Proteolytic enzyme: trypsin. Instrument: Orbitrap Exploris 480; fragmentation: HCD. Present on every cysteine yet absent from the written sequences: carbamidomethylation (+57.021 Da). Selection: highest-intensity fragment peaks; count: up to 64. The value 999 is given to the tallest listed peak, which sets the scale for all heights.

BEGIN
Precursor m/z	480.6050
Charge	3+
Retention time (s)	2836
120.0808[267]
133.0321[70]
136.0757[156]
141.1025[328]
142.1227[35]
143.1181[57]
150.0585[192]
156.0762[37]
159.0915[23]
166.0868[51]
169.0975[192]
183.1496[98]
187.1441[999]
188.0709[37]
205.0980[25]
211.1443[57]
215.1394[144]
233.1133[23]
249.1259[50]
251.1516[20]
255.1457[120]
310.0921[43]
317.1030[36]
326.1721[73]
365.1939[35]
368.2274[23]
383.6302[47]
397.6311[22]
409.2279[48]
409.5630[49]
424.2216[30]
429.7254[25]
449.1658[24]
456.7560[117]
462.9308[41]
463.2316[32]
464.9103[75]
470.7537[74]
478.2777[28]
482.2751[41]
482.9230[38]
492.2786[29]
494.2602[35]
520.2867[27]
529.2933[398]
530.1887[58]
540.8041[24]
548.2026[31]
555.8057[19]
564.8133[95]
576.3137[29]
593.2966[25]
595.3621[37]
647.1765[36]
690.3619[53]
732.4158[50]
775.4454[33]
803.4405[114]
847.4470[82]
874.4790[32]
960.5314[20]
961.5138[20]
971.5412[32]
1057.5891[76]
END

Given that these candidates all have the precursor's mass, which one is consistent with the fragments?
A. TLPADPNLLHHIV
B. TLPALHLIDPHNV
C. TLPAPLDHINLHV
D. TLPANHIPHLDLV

TLPAPLDHINLHV, choice C. Match counts for b and y ions: 5 for A, 4 for B, 12 for C and 4 for D.

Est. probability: 99%
Peak labels: 187.1441 -> a2, 529.2933 -> y9^2, 141.1025 -> int. PA-28, 169.0975 -> int. PA, 215.1394 -> b2, 255.1457 -> y2, 183.1496 -> int. LP-28, 564.8133 -> y10^2, 847.4470 -> y7, 1057.5891 -> y9, 326.1721 -> int. PLD, 211.1443 -> int. LP, 690.3619 -> int. PLDHIN, 732.4158 -> y6, 409.5630 -> y11^3 M+1, 409.2279 -> y11^3, 482.2751 -> y4, 595.3621 -> y5, 494.2602 -> int. PAPLD, 365.1939 -> int. HIN, 463.2316 -> int. PLDH, 424.2216 -> y7^2, 576.3137 -> int. PLDHI, 478.2777 -> int. HINL, 520.2867 -> y9-18^2, 368.2274 -> y3, 251.1516 -> int. HI, 960.5314 -> y8, 555.8057 -> y10-18^2